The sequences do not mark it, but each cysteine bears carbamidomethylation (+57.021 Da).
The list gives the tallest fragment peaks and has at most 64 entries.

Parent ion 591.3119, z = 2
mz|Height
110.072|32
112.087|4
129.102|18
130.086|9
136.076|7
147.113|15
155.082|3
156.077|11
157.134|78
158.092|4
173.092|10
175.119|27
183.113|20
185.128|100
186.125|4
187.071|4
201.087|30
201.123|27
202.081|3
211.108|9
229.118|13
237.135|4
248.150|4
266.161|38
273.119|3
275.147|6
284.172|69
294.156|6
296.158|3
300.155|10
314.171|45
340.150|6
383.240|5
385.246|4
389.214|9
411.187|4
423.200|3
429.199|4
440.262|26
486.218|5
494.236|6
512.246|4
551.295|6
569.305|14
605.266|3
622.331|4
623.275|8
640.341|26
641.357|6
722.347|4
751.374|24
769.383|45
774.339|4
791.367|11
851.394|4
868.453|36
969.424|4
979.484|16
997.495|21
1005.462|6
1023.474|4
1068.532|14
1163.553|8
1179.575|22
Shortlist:
* LAEVEAEGVHK [0.99]
Mods: none; Molecular formula: C51H84N14O18; Error: +0.4 ppm; Intensity explained: 78%; Bond coverage: 10 of 10; From protein: DNA topoisomerase 2 (LOC118272495, A0A2H1VFE3); Location: 982-992; Taxon: Spodoptera frugiperda; Order not shown by the fragments: none
Peak assignments:
ion	m/z
H immonium	110.07
y1-H2O	129.10
y1-NH3	130.09
y1	147.11
a2	157.13
int. AE-CO	173.09
b2	185.13
int. EG	187.07
int. AE	201.09
int. EV-CO	201.12
int. EV-H2O	211.11
int. EV	229.12
int. VH	237.14
y2-H2O	266.16
y2	284.17
int. GVH	294.16
b3-H2O	296.16
int. AEV	300.16
b3	314.17
y3	383.24
int. EGVH	423.20
int. AEVE	429.20
y4	440.26
y5-H2O	551.30
y5	569.31
y6-H2O	622.33
y6	640.34
y7-H2O	751.37
y7	769.38
y8	868.45
y9-H2O	979.48
y9	997.50
y10	1068.53

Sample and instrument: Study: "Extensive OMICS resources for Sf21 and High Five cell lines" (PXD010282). Species in the dataset: Spodoptera frugiperda and Trichoplusia ni. Sample details: strain: Sf21; material: cells; extract: tryptic peptides, high pH reversed-phase prefractionated; method: MaxQuant Andromeda peak list, HCD FTMS. The peptides result from digestion with trypsin. Processing: isotope clusters collapsed and converted to charge 1; other peaks left as measured.